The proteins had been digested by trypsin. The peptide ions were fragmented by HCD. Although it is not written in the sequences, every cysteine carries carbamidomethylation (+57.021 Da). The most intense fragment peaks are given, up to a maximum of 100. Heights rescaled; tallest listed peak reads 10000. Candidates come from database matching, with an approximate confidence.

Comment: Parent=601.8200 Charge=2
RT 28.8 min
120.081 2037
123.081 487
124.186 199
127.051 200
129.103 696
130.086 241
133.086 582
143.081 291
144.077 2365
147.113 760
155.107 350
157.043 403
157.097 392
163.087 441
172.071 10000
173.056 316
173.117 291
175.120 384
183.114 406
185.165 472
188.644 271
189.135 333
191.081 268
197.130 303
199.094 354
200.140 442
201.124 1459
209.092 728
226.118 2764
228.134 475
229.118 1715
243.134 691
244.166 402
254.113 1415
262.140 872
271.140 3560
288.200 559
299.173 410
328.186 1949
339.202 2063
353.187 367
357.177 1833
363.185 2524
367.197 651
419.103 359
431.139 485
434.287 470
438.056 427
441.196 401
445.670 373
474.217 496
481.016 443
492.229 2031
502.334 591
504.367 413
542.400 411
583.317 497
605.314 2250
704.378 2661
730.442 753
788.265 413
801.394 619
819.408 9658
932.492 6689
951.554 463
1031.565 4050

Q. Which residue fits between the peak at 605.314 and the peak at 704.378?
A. The gap equals 99.064 and corresponds to valine (V), which has a residue mass of 99.068.

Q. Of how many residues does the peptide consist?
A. It has 10 residues.

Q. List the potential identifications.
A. [Carbamyl]-QVIDVLETDK - confident

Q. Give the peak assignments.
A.
y1-H2O 129.10
y1-NH3 130.09
a1 144.08
y1 147.11
b1 172.07
int(ID-CO) 201.12
int(ID) 229.12
int(LE) 243.13
b2-NH3 254.11
y2 262.14
b2 271.14
int(VID) 328.19
y3 363.19
b3-NH3 367.20
y4-H2O 474.22
y4 492.23
y5 605.31
y6 704.38
y7-H2O 801.39
y7 819.41
y8 932.49
y9 1031.57

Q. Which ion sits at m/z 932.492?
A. m/z 932.492 is assigned as y8, that is, the last 8 residues (IDVLETDK), charge 1+.

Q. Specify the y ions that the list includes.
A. y1, y2, y3, y4, y5, y6, y7, y8 and y9.

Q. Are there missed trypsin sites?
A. No, none.